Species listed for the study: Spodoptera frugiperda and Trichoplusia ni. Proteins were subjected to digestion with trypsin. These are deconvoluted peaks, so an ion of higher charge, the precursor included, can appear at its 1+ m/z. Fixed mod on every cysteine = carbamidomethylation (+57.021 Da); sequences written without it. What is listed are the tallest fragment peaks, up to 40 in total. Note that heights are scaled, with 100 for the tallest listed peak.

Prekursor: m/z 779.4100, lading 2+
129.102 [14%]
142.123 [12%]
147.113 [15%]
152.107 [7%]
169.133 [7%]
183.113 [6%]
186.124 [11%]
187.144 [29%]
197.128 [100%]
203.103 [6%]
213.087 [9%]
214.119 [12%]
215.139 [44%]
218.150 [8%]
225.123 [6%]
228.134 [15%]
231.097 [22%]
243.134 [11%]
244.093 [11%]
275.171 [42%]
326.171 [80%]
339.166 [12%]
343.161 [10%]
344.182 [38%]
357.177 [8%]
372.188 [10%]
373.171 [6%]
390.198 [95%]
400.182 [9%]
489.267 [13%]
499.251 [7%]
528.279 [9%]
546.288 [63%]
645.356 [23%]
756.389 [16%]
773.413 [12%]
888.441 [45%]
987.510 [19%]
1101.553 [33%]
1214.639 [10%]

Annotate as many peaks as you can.
* 147.11 = y1
* 218.15 = y2
* 275.17 = y3
* 390.20 = y4
* 489.27 = y5
* 546.29 = y6
* 645.36 = y7
* 773.41 = y8
* 888.44 = y9
* 987.51 = y10
* 1101.55 = y11
* 1214.64 = y12
* 215.14 = b2
* 344.18 = b3
* 129.10 = y1-H2O
* 372.19 = y4-H2O
* 373.17 = y4-NH3
* 756.39 = y8-NH3
* 197.13 = b2-H2O
* 326.17 = b3-H2O
* 187.14 = a2
* 186.12 = internal NV-CO
* 203.10 = internal TE-CO
* 213.09 = internal TE-H2O
* 214.12 = internal NV
* 225.12 = internal EI-H2O
* 228.13 = internal IN
* 231.10 = internal TE
* 243.13 = internal EI
* 244.09 = internal DQ
* 339.17 = internal EIN-H2O
* 343.16 = internal VDQ
* 357.18 = internal EIN
* 400.18 = internal DQVG

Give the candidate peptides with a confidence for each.
LTEINVDQVGVN(deam)GAK
Assignment confidence: 99%

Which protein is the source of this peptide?
EF-hand domain-containing protein D2 homolog (LOC118271841, A0A9R0D7X4, Spodoptera frugiperda), residues 131 to 145; number of other genes with the same peptide: 2.